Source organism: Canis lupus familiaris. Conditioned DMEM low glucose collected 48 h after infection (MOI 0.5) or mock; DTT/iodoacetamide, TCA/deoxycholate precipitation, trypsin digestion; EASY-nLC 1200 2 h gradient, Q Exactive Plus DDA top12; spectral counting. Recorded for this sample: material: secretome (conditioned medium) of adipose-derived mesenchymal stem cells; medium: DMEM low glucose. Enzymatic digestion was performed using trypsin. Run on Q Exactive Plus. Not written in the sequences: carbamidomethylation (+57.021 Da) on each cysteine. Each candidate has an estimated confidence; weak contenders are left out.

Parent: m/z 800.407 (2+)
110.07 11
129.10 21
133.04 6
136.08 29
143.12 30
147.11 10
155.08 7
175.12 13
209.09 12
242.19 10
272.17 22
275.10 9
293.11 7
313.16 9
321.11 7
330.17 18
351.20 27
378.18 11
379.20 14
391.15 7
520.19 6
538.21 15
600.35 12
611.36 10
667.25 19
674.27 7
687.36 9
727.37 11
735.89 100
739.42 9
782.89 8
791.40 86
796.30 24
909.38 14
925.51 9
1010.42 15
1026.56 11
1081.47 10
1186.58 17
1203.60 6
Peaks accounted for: 175.12 [y1 +R]; 272.17 [y2 +P]; 1203.60 [y9]; 687.36 [y11 2+ +GI]; 735.89 [y12 2+ +P]; 611.36 [y5-NH3]; 739.42 [y6-NH3]; 925.51 [y7-NH3]; 1026.56 [y8-NH3]; 1186.58 [y9-NH3]; 727.37 [y12-NH3 2+]; 209.09 [b2-H2O]; 379.20 [b4-H2O]; 791.40 [parent-H2O 2+]; 155.08 [int(PG)]; 133.04 [immonium C(cam)]
Sequences that fit:
1. EPGICTWQSLRPR | highly likely, 90%
PTMs: only the fixed ones | Theoretical neutral mass: 1598.7987 Da | Intensity explained: 50% | Backbone bonds with an ion: 5 of 12 | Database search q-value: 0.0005 | Species: Canis lupus | Observed mass: 1598.799 Da | Stretches of unproven order: G3-I4, C5-R11